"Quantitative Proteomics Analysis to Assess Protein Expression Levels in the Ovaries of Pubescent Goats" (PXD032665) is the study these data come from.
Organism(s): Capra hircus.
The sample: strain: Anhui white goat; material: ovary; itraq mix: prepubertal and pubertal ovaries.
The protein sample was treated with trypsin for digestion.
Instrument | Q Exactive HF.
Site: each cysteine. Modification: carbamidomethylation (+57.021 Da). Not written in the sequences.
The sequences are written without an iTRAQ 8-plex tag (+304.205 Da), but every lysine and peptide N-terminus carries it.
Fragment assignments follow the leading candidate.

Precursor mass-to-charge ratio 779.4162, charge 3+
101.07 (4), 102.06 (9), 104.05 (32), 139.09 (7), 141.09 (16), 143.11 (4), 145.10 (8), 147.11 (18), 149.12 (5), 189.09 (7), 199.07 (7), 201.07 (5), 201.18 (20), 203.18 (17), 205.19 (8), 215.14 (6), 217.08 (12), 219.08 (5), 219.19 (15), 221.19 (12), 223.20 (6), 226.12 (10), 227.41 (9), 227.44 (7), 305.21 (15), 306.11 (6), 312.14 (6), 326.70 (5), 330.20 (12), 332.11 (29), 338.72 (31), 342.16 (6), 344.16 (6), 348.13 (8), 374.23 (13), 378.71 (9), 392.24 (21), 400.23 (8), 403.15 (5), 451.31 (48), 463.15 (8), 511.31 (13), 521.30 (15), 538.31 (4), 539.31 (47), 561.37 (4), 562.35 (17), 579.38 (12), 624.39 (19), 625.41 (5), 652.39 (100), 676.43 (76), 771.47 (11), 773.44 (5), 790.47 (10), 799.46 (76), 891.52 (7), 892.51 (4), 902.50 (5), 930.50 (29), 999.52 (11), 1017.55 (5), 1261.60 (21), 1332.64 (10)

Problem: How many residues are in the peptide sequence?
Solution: 15 residues in total.

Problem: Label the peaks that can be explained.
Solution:
101.07	immonium Q
102.06	immonium E
104.05	immonium M
189.09	internal-SE-CO
199.07	internal-SE-H2O
201.07	internal-MS-H2O
215.14	internal-LT
217.08	internal-SE
219.08	internal-MS
226.12	internal-PQ
305.21	cleaved tag
330.20	y3-NH3++
332.11	internal-SED
338.72	y3++
392.24	b1
403.15	internal-SEDA
451.31	y1
511.31	a2
521.30	b2-H2O
539.31	b2
562.35	y2-NH3
579.38	y2
624.39	a3
652.39	b3
676.43	y3
771.47	a4
773.44	y4-NH3
790.47	y4
799.46	b4
891.52	y5
930.50	b5
999.52	b6-H2O
1261.60	b8
1332.64	b9

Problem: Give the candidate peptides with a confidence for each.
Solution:
  SFIFMSEDALTNPQK	0.99

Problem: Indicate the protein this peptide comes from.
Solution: Arb2 domain-containing protein (ARB2A, A0A8C2REX7), residues 135 to 149.

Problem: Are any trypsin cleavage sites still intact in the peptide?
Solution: It has none.

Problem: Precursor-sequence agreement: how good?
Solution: Since the calculated m/z is 779.4187, the error works out to -3.2 ppm.